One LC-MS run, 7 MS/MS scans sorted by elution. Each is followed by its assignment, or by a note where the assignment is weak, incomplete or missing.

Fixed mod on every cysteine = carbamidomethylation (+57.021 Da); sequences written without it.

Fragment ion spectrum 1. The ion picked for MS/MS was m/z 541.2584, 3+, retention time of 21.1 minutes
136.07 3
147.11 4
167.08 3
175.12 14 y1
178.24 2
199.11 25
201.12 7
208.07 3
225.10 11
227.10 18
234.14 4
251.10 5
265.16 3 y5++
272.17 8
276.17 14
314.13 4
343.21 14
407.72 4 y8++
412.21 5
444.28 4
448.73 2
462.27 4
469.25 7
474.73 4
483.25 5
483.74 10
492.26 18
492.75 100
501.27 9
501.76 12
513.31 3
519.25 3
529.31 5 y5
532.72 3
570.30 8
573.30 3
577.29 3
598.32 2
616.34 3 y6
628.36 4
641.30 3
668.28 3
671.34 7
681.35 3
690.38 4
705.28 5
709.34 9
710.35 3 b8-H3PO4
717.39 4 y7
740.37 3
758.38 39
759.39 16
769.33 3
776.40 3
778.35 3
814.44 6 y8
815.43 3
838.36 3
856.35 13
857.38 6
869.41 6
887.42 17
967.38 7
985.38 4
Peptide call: SGKSPS(ph)PSPTSPGSLR (confidence 0.40) or SGKSPSPS(ph)PTSPGSLR (confidence 0.25) or SGKS(ph)PSPSPTSPGSLR (confidence 0.20) or another sequence or form (confidence 0.15)
The peaks do not settle the modification site.

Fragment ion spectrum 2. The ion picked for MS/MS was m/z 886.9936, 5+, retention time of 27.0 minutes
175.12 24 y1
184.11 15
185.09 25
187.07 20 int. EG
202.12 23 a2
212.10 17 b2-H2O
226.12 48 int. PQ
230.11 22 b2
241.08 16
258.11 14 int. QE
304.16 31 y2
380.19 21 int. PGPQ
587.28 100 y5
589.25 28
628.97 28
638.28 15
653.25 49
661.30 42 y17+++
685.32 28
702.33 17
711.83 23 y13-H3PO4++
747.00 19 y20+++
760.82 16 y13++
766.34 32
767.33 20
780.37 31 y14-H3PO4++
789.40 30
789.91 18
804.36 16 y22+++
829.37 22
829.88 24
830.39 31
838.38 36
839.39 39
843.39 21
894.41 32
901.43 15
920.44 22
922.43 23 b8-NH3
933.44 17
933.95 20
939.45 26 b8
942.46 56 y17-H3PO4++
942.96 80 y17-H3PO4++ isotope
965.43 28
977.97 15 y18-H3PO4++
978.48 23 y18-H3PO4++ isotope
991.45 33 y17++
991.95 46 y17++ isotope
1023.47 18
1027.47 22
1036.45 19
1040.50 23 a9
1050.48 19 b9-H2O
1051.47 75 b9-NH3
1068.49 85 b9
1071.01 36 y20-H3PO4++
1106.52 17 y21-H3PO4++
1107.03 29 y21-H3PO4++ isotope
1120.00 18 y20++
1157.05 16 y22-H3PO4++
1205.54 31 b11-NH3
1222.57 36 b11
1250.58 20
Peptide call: QTPERPTEEPGPQEEEGETAGEAPQVHHAATERTS(ph)PGEER (confidence 0.75) or QTPERPTEEPGPQEEEGETAGEAPQVHHAATERT(ph)SPGEER (confidence 0.10) or another sequence or form (confidence 0.15)
The peaks do not settle the modification site.

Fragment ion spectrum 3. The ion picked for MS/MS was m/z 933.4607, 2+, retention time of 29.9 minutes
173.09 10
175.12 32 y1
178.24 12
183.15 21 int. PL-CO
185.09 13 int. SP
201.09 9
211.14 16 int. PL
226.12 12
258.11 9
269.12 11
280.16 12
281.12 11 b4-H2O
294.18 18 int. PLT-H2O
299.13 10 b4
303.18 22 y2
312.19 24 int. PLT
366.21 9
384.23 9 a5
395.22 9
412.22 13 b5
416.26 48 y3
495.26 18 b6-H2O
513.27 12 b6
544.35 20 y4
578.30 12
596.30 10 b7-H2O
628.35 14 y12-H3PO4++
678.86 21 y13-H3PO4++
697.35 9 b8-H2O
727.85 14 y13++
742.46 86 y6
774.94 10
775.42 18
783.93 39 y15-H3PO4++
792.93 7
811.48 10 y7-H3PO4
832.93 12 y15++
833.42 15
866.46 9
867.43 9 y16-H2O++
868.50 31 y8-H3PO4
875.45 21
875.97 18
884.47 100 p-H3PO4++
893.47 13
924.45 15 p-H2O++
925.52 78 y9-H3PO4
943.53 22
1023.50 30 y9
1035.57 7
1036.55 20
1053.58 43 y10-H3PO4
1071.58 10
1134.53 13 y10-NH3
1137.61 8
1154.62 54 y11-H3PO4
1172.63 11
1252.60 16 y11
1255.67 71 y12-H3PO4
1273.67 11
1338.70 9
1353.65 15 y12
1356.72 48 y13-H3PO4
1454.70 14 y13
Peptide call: GGSPLTTTQGGS(ph)PTKLQR (confidence 0.99)

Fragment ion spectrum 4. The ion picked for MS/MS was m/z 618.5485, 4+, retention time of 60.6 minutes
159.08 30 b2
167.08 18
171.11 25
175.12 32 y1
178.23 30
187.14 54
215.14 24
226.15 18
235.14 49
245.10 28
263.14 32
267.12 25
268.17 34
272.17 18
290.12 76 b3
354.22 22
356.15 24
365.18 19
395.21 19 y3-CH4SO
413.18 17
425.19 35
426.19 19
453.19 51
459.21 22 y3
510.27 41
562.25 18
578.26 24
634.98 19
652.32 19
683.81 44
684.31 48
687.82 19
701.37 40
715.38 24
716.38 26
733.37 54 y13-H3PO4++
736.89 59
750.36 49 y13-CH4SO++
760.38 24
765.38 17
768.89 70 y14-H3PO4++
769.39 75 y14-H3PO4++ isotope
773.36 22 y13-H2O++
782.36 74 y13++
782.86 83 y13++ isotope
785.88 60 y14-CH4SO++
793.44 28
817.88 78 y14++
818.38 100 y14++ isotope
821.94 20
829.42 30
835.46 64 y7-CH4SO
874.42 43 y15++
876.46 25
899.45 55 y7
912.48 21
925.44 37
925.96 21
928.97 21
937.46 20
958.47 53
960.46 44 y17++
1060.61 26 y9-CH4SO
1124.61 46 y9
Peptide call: TGMYVATLAGSQS(ph)PKPLMVHM(ox)R (confidence 0.75) or TGMYVATLAGS(ph)QSPKPLMVHM(ox)R (confidence 0.15)
The peaks do not settle the modification site.

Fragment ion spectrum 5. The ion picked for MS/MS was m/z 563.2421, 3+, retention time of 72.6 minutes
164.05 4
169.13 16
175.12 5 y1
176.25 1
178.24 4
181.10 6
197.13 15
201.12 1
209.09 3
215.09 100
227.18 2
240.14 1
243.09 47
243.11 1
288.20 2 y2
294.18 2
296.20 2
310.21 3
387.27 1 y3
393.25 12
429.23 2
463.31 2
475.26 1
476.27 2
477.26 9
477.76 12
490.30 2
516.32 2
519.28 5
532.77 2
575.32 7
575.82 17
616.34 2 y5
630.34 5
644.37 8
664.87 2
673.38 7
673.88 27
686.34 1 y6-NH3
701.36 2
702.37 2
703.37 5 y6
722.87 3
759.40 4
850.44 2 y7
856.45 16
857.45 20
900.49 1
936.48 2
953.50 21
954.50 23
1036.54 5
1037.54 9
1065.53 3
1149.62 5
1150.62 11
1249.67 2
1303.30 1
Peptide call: NSWDS(ph)PAFSNDVIR (confidence 0.80) or NS(ph)WDSPAFSNDVIR (confidence 0.10)
The peaks do not settle the modification site.

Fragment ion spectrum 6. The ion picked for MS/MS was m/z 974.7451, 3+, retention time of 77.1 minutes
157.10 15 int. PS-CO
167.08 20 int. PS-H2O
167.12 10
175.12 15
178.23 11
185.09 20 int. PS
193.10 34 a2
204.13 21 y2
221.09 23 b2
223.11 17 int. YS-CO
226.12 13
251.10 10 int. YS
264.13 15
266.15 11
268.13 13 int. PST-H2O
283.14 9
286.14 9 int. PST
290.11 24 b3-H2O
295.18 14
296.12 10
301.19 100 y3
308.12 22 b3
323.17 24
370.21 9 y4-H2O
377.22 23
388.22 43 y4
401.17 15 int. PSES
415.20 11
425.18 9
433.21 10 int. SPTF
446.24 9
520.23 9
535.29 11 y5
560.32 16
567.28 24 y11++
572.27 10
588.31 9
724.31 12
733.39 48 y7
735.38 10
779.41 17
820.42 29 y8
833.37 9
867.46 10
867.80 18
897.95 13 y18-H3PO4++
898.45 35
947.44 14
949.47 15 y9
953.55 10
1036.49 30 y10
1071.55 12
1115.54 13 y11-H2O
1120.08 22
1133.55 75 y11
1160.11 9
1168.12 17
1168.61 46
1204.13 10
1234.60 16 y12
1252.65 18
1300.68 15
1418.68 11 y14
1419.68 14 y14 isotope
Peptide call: GYSYFTGSS(ph)PPLS(ph)PSTPSESPTFSPGK (confidence 0.55) or GYSYFT(ph)GSSPPLS(ph)PSTPSESPTFSPGK (confidence 0.20) or GYSYFTGS(ph)SPPLS(ph)PSTPSESPTFSPGK (confidence 0.15)
The peaks do not settle the modification site.

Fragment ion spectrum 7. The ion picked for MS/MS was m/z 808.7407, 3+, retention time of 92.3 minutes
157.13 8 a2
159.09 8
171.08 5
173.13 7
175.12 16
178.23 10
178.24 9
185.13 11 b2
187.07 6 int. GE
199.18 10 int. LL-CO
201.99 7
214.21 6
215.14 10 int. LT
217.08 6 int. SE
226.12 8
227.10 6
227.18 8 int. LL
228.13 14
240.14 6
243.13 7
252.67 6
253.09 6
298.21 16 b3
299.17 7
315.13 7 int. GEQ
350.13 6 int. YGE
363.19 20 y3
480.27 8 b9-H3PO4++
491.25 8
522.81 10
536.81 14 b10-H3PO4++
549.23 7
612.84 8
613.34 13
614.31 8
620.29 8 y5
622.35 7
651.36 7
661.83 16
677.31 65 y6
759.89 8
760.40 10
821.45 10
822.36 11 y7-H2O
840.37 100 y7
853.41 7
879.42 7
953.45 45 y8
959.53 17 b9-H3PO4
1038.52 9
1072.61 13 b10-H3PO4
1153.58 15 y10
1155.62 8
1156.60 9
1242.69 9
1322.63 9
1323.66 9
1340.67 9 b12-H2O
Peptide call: LALLIHNDS(ph)LTSLIYGEQSEK (confidence 0.99)

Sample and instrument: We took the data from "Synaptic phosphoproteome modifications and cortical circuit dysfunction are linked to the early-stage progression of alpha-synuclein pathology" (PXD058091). Organism(s): Mus musculus. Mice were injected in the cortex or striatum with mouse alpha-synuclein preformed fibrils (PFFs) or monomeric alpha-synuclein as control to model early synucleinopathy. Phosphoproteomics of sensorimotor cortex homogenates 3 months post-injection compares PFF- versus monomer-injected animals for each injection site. Sample details: strain: C57; material: sensorimotor cortex homogenate; treatment: alpha-synuclein preformed fibrils; time: 3 months post-injection; extract: phosphopeptide enrichment (PolyMAC). The protein sample was treated with trypsin for digestion. Acquisition details: instrument Orbitrap Fusion Lumos, fragmentation HCD.